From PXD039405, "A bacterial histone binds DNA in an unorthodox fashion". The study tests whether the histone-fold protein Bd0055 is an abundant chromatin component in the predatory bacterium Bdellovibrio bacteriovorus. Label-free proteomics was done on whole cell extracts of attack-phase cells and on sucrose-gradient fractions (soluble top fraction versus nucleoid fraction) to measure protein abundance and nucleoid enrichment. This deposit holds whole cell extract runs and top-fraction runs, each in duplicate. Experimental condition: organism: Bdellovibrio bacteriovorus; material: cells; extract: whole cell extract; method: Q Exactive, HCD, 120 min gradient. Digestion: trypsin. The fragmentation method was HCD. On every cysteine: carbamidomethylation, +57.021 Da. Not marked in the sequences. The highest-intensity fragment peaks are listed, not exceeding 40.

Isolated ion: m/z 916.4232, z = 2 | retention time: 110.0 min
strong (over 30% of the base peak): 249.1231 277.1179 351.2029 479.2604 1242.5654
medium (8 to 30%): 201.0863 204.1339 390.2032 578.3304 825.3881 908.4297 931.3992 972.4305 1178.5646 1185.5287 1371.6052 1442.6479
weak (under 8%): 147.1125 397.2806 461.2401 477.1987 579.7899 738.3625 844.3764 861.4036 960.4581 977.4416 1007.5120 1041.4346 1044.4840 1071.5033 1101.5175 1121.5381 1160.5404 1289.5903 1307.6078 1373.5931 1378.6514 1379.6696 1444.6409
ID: FEIAEGNVM(ox)SCVGAFGK
How sure: very high
Chemical formula: C79H122N20O26S2
Calculated monoisotopic mass: 1830.8281 Da
Precursor mass error: +2.1 ppm
Measured neutral mass: 1830.832 Da
Residues whose order the peaks leave open: F1-E2, G13-A14
Assignments: 147.1125 -> y1; 204.1339 -> y2; 351.2029 -> y3; 479.2604 -> y5; 578.3304 -> y6; 738.3625 -> y7; 825.3881 -> y8; 972.4305 -> y9; 1071.5033 -> y10; 1185.5287 -> y11; 1242.5654 -> y12; 1371.6052 -> y13; 1442.6479 -> y14; 277.1179 -> b2; 390.2032 -> b3; 461.2401 -> b4; 908.4297 -> y9-CH4SO; 1121.5381 -> y11-CH4SO; 1178.5646 -> y12-CH4SO; 1307.6078 -> y13-CH4SO; 1378.6514 -> y14-CH4SO; 1289.5903 -> b12-CH4SO; 249.1231 -> a2; 201.0863 -> int AE